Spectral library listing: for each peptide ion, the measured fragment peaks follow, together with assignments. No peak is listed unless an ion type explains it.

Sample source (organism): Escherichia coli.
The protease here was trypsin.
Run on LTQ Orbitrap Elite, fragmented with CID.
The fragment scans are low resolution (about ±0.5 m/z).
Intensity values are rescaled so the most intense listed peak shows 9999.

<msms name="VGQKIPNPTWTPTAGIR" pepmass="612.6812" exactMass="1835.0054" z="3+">
<mz>345.21 413.16 468.17 526.36 561.40 715.34 716.39 737.32 738.35 840.73 901.42 902.55 935.48</mz>
<intensity>2038 3928 3542 5473 3139 8827 1970 6279 1853 1434 9999 2944 2951</intensity>
<ann>"y3" "b4" "b9++" "b5" "b10++" "y7" "y7 13C" "b7" "b7 13C" "y15++" "y8" "y8 13C" "b9"</ann>
</msms>
Probability correct: 0.99

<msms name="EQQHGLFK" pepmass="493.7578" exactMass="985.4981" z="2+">
<mz>147.06 240.06 293.99 464.26 484.88 505.23 601.39 602.37 729.45 822.24</mz>
<intensity>217 367 431 593 9999 258 530 212 267 452</intensity>
<ann>"y1" "b2-H2O" "y2" "y4" "prec-H2O++" "b4-H2O" "y5" "y5 13C" "y6" "b7-H2O"</ann>
</msms>
Probability correct: 0.99

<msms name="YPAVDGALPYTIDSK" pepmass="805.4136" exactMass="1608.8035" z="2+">
<mz>234.12 260.96 332.06 349.16 403.14 431.29 528.16 546.18 547.28 563.21 674.44 724.14 787.38 788.31 823.32 824.34 936.43 937.56 1064.58 1065.49 1179.45 1180.48 1278.50 1279.60 1349.78 1376.70</mz>
<intensity>816 1667 1754 1389 1792 2815 887 2744 815 1238 1267 1660 4846 2229 9999 3884 2656 1743 4663 2082 8310 4001 2568 1421 1907 1260</intensity>
<ann>"y2" "b2" "b3" "y3" "a4" "b4" "b5-H2O" "b5" "b5 13C" "y5" "b7" "y14++" "b8" "b8 13C" "y7" "y7 13C" "y8" "y8 13C" "y10" "y10 13C" "y11" "y11 13C" "y12" "y12 13C" "y13" "b13"</ann>
</msms>
Probability correct: 0.99